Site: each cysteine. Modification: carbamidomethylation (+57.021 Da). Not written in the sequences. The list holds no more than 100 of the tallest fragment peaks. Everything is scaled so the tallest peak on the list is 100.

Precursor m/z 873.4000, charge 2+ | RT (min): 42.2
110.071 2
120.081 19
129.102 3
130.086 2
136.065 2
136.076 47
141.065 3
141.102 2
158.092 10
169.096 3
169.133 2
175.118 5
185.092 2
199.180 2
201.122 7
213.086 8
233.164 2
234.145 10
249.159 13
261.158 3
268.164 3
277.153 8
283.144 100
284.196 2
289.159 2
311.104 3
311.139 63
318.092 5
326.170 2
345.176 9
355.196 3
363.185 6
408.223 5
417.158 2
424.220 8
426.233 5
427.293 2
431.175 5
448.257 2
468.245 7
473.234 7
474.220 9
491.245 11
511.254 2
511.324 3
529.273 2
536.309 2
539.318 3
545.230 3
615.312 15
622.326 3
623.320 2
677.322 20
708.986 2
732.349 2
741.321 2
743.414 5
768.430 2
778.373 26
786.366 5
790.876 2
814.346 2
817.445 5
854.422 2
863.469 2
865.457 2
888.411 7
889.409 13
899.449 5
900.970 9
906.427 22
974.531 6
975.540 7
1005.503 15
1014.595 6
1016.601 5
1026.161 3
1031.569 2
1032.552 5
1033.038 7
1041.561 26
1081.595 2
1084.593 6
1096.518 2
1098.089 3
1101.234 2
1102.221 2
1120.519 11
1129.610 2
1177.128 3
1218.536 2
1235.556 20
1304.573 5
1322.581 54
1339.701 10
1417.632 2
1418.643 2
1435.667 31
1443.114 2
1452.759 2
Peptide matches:
- YFLSDDVQTWQESK (90%)
PTMs: none | Monoisotopic mass: 1744.7944 Da | Bond coverage: 11 of 13 | Protein: C-type lectin domain family 12 member A (CLEC12A, Q5QGZ9)
Interpreted peaks: y2 at 234.145, y3 at 363.185, y4 at 491.245, y5 at 677.322, y6 at 778.373, y7 at 906.427, y8 at 1005.503, y9 at 1120.519, y10 at 1235.556, y11 at 1322.581, y12 at 1435.667, b2 at 311.139, b3 at 424.220, b4 at 511.254, y1-H2O at 129.102, y1-NH3 at 130.086, y3-H2O at 345.176, y4-H2O at 473.234, y4-NH3 at 474.220, y7-H2O at 888.411, y7-NH3 at 889.409, y10-NH3 at 1218.536, y11-H2O at 1304.573, y12-NH3 at 1418.643, a2 at 283.144, internal LS at 201.122, internal FL-CO at 233.164, internal FL at 261.158, internal SDD at 318.092, internal SDDV at 417.158, internal LSDD at 431.175, internal TWQE at 545.230, imm F at 120.081, imm Y at 136.076

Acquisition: The specimen is from Homo sapiens. Precursor fragmentation: HCD.